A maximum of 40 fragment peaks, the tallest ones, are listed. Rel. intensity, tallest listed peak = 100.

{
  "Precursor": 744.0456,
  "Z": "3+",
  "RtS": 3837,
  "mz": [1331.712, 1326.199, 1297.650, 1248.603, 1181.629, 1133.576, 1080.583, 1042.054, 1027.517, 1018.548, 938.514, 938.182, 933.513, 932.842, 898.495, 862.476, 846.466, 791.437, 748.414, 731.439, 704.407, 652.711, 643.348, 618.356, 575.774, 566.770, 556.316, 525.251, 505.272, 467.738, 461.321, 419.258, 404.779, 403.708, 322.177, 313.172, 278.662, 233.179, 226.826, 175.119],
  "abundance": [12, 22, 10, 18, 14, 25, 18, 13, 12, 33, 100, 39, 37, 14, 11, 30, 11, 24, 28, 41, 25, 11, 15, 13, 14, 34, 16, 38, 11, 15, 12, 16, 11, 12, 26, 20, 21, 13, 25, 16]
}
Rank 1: [TMTpro]-NHSYQDTFAASPLGVYR (99%)
Monoisotopic mass: 2229.1139 Da | Mass error: +0.5 ppm | Matched intensity: 45% | Bonds covered: 12 of 16 | Protein match: Uncharacterized protein (Bd2072, Q6MLE0) | Organism: Bdellovibrio bacteriovorus | Observed mass: 2229.115 Da
Ions assigned:
525.251	b6++
933.513	y9
566.770	b7-H2O++
862.476	y8
322.177	b3++
704.407	y6
791.437	y7
278.662	b2++
313.172	b3-H2O++
1080.583	y10
175.119	y1
419.258	b1
556.316	b2
467.738	b5++
643.348	b3
1181.629	y11
575.774	b7++
403.708	b4++

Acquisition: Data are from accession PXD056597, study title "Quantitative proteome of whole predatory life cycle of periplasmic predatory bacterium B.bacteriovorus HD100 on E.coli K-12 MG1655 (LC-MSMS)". The sample derives from Bdellovibrio bacteriovorus HD100. Digestion was done with trypsin. Instrument of acquisition: Orbitrap Fusion Lumos.